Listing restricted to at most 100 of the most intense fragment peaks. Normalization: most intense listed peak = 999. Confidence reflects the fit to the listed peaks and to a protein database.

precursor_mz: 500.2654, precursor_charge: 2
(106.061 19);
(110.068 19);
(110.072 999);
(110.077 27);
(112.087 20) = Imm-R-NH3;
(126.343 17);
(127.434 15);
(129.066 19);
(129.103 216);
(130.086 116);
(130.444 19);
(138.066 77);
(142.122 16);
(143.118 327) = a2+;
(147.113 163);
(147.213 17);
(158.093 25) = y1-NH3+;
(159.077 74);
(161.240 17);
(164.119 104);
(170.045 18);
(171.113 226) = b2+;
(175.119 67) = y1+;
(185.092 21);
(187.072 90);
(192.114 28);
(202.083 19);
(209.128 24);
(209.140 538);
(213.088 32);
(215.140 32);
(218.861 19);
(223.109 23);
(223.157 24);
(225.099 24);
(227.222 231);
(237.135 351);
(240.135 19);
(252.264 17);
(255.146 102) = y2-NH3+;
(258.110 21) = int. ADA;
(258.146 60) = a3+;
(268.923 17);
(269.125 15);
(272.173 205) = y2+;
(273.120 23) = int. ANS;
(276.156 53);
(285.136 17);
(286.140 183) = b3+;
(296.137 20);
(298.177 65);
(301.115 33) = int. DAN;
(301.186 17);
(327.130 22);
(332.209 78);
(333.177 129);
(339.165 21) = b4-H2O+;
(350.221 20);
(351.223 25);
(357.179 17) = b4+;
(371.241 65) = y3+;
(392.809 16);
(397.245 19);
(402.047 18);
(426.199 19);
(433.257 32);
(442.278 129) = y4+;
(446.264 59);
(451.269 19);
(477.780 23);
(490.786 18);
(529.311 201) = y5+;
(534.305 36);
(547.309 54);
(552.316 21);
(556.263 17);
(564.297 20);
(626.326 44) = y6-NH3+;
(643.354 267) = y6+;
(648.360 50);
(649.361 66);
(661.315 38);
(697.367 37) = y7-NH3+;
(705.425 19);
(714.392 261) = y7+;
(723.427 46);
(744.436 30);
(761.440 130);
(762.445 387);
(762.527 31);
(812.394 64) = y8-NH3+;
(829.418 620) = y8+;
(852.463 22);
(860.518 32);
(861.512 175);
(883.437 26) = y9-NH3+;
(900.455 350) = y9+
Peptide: VADANSAVPR
Confidence: very high, 99%
Mods: none | Calculated monoisotopic mass: 998.5145 Da | Source protein: Zinc finger protein 687a isoform X1 (znf687a, A0AC58HGY0) | Residues: 945-954 | Taxon: Danio rerio | Measured neutral mass: 998.516 Da | Order not shown by the fragments: none

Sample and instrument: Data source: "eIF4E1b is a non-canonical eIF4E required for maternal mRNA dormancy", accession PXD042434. Derived from Danio rerio. Digestion protease: trypsin. Fragmentation mode: HCD.